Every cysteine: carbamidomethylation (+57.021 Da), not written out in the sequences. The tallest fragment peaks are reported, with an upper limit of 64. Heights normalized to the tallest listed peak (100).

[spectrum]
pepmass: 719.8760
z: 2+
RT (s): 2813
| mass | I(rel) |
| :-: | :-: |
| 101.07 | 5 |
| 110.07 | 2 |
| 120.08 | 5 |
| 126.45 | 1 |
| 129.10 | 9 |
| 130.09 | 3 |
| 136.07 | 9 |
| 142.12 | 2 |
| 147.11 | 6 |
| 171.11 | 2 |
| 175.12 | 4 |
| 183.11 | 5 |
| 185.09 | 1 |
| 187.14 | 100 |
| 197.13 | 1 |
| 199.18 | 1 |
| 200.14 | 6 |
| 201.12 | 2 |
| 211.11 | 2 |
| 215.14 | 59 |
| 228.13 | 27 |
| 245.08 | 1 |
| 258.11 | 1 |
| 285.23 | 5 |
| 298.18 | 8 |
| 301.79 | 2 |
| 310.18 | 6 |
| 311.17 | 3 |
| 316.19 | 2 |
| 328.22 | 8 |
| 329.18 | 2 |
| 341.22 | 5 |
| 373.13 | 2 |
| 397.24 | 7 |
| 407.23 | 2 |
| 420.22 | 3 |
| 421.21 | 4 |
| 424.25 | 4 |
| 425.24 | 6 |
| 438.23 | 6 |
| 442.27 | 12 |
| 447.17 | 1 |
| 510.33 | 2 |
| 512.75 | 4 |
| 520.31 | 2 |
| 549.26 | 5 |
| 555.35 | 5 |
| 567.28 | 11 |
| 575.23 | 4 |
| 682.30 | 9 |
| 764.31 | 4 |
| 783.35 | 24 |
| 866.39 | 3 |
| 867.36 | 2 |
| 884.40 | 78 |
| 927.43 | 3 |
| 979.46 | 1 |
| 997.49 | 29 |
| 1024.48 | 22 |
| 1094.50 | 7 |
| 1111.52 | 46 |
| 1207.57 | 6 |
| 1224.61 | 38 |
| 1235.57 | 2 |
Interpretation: TILNITTDEQYK
Reliability: 0.99
Other possibilities: nothing close
Mods: none | Chemical formula: C63H103N15O23 | Calculated monoisotopic mass: 1437.7351 Da | Explained intensity: 87% | Cleavages seen: 10 of 11 | Protein match: Pyruvate kinase (SMACR_04927, A0A8S8ZME6) | Organism: Sordaria macrospora | Termini: one end was not made by the enzyme
Peak annotations: 147.11: y1, 310.18: y2, 438.23: y3, 567.28: y4, 682.30: y5, 783.35: y6, 884.40: y7, 997.49: y8, 1111.52: y9, 1224.61: y10, 215.14: b2, 328.22: b3, 442.27: b4, 555.35: b5, 129.10: y1-H2O, 130.09: y1-NH3, 420.22: y3-H2O, 421.21: y3-NH3, 549.26: y4-H2O, 866.39: y7-H2O, 867.36: y7-NH3, 979.46: y8-H2O, 1094.50: y9-NH3, 1207.57: y10-NH3, 197.13: b2-H2O, 424.25: b4-H2O, 425.24: b4-NH3, 187.14: a2, 200.14: internal LN-CO, 228.13: internal LN, 245.08: internal DE, 258.11: internal EQ, 298.18: internal ITT-H2O, 311.17: internal NIT-H2O, 316.19: internal ITT, 329.18: internal NIT, 341.22: internal ILN, 373.13: internal DEQ, 447.17: internal TTDE, 101.07: Imm-Q, 136.07: Imm-Y

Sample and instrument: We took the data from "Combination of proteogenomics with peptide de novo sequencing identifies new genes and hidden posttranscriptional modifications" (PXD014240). The specimen is from Sordaria macrospora. Recorded for this sample: strain: R19027 (wild type); genotype: wild type; genome: PRJNA391581; material: mycelium; time: 7 days; medium: BMM liquid medium; method: trypsin digestion, pH 8. Cleavage enzyme: trypsin.